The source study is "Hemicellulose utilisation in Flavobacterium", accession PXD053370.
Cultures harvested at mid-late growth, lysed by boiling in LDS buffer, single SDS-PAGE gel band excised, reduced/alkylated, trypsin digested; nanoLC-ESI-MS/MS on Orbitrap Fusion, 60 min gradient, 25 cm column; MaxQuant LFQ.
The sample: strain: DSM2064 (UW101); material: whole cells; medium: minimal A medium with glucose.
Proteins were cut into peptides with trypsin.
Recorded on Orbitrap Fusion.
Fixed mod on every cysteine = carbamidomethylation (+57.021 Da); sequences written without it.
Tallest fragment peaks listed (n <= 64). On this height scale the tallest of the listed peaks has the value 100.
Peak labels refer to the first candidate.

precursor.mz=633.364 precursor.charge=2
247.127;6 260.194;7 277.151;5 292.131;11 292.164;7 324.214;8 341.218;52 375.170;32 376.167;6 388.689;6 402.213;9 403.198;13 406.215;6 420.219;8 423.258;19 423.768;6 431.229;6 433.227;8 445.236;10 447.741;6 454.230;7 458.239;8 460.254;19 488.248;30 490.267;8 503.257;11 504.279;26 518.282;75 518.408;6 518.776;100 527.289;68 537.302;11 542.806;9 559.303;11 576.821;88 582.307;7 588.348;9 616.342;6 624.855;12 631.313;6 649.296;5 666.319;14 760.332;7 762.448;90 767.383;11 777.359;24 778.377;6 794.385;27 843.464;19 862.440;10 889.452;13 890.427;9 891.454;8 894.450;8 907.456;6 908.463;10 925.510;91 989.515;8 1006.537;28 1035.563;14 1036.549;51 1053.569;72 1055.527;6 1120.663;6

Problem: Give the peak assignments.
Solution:
ion	m/z
y_8-NH3++	518.776
y_7	925.510
y_6	762.448
y_9++	576.821
y_8	1053.569
y_8++	527.289
b_3	341.218
y_8-NH3	1036.549
internal-PNYI	488.248
b_8	1006.537
b_4	504.279
b_7	843.464
y_3	423.258
precursor-NH3++	624.855
y_4	537.302
internal-YKPN	503.257
internal-QYK	420.219
b_8-NH3	989.515
y_2	260.194
internal-YK	292.164
internal-YI	277.151

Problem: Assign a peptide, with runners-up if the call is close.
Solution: LVQYKPNYIK
Reliability: high, 99%

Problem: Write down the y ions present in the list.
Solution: y2, y3, y4, y6, y7, y8 and y9.

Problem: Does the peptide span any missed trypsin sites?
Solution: Missed cleavages: none.

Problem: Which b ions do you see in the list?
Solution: b3, b4, b7 and b8.